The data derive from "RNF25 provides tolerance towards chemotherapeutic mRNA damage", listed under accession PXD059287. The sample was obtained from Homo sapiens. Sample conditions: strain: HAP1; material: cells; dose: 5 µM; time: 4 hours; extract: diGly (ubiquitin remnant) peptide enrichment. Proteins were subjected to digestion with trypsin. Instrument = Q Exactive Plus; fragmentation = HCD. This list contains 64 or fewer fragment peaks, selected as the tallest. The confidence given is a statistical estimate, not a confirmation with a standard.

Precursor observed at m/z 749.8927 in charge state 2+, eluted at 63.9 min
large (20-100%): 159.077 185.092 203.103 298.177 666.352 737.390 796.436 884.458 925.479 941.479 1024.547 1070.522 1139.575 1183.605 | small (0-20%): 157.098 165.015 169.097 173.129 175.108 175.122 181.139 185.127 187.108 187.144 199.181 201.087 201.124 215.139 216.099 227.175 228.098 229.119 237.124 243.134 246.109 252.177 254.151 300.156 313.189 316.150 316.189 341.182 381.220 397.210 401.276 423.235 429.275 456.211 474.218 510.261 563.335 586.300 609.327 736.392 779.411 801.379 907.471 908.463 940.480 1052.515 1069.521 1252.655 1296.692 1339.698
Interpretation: TTLLEGFAGVEEAR[+6.0201]
Estimated probability: 0.99
Modified residues: a heavy SILAC label on R14 | Elemental formula: C59[13C]6H105N17O23 | Monoisotopic mass: 1497.7771 Da | Matched intensity: 62% | Bonds covered: 12 of 13 | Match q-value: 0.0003 | From protein: Nuclear pore complex protein Nup214 (NUP214, P35658) | Position in protein: 770-783 | Taxon: Homo sapiens | Order taken from the database: none
Labelled peaks:
| m/z | ion |
|---|---|
| 941.479 | y9 |
| 1070.522 | y10 |
| 298.177 | b3-H2O |
| 1183.605 | y11 |
| 737.390 | y7 |
| 666.352 | y6 |
| 185.092 | b2-H2O |
| 203.103 | b2 |
| 884.458 | y8 |
| 316.189 | b3 |
| 1296.692 | y12 |
| 199.181 | int LL-CO |
| 252.177 | y2 |
| 201.124 | int VE-CO |
| 181.139 | y1 |
| 187.144 | int TL-CO |
| 227.175 | int LL |
| 175.108 | a2 |
| 215.139 | int TL |
| 510.261 | y4 |
| 1052.515 | y10-H2O |
| 243.134 | int LE |
| 381.220 | y3 |
| 609.327 | y5 |
| 429.275 | b4 |
| 157.098 | int GV |
| 300.156 | int LEG |
| 401.276 | a4 |
| 229.119 | int VE |
| 201.087 | int EA |